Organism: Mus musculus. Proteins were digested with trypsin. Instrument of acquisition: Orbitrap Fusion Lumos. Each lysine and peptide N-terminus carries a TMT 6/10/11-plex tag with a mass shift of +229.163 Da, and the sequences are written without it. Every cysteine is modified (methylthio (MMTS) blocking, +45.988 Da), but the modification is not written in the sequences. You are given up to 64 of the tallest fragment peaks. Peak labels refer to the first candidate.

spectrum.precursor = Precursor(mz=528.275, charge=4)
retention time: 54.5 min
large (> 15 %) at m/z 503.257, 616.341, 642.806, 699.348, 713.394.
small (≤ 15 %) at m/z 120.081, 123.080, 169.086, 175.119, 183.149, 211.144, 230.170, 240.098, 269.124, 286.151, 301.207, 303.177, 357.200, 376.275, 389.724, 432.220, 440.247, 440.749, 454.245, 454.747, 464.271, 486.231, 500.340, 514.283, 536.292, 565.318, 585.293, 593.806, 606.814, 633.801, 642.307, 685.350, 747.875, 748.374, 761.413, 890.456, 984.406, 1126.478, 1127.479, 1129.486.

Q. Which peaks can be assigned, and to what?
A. y1 (175.12); y2 (303.18); y3 (432.22); y4 (503.26); y5 (616.34); y6 (713.39); y6^2+ (357.20); b1 (301.21); b2 (464.27); b3 (565.32); b5^2+ (389.72); b6^2+ (454.25); b8^2+ (585.29); b9^2+ (642.81); b10^2+ (699.35); b11^2+ (747.88); y2-NH3 (286.15); y4-NH3 (486.23); b5-NH3 (761.41); b6-NH3 (890.46); b9-H2O^2+ (633.80); int. LP-CO (183.15); int. LP (211.14); imm(F) (120.08); intact tag (230.17); b11^2+ isotope (748.37)

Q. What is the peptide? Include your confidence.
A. AYTGREFDDLPLAEQR
How sure: secure, 99%

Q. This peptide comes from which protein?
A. Sarcoplasmic/endoplasmic reticulum calcium ATPase 1 (Atp2a1, Q8R429), residues 652 to 667.

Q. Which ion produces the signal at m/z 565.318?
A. The peak at m/z 565.318 belongs to b3, i.e. the first 3 residues (AYT), charge 1+.

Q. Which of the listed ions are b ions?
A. b1, b2, b3, b5, b6, b8, b9, b10 and b11.

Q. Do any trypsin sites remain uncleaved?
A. The sequence shows 1: after R5.